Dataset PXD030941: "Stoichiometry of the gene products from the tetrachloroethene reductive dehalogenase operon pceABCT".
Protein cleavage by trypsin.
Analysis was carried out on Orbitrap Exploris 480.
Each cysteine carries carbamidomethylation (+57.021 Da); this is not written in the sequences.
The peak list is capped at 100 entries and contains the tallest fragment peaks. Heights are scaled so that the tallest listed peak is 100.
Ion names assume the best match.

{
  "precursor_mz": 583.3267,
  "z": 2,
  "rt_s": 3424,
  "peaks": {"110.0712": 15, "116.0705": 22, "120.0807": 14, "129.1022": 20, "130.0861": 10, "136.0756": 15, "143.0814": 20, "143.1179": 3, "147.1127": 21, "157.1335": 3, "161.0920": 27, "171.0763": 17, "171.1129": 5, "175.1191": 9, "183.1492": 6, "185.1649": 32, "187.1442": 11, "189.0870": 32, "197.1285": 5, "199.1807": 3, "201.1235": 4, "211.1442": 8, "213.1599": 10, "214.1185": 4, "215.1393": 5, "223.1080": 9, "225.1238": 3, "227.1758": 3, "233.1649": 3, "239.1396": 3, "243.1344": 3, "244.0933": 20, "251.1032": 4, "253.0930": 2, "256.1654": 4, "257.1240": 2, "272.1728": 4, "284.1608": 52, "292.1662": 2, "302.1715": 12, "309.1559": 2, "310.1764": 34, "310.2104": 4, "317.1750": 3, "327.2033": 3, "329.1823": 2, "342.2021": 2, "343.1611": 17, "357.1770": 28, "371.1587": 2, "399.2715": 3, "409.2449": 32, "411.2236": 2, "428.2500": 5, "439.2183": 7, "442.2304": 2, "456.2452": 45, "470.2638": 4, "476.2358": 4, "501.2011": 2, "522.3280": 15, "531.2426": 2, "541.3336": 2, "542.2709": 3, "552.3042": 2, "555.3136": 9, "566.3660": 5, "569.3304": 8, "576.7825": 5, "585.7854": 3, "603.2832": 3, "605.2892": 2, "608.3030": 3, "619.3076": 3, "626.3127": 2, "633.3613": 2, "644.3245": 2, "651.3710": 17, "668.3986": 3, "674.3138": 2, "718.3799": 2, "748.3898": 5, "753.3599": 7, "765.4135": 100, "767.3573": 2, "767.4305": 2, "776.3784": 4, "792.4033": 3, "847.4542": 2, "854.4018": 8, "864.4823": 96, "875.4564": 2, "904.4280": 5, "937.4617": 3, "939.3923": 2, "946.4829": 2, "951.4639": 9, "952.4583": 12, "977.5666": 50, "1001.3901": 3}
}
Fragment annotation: {"y1 +K": 147.1127, "y2 +Y": 310.1764, "y3 +V": 409.2449, "y4 +I": 522.3280, "y5 +E": 651.3710, "y6 +N": 765.4135, "y7 +V": 864.4823, "y8 +L": 977.5666, "b2 +ST": 189.0870, "b3 +L": 302.1715, "b6 +VNE": 644.3245, "y1-H2O": 129.1022, "y1-NH3": 130.0861, "y2-H2O": 292.1662, "y5-H2O": 633.3613, "y6-NH3": 748.3898, "y7-NH3": 847.4542, "b2-H2O": 171.0763, "b3-H2O": 284.1608, "b6-H2O": 626.3127, "a2": 161.0920, "LV-CO internal": 185.1649, "TL-CO internal": 187.1442, "TL-H2O internal": 197.1285, "LV internal": 213.1599, "VN internal": 214.1185, "TL internal": 215.1393, "EI-H2O internal": 225.1238, "EI internal": 243.1344, "NE internal": 244.0933, "LVN internal": 327.2033, "EIV internal": 342.2021, "VNE internal": 343.1611, "NEI internal": 357.1770, "TLVN internal": 428.2500, "LVNE internal": 456.2452, "imm Y": 136.0756}
Proposed peptide: STLVNEIVYK [99%]
Elemental formula: C53H88N12O17; Theoretical neutral mass: 1164.6390 Da; Explained intensity: 72%; Order not shown by the fragments: S1-T2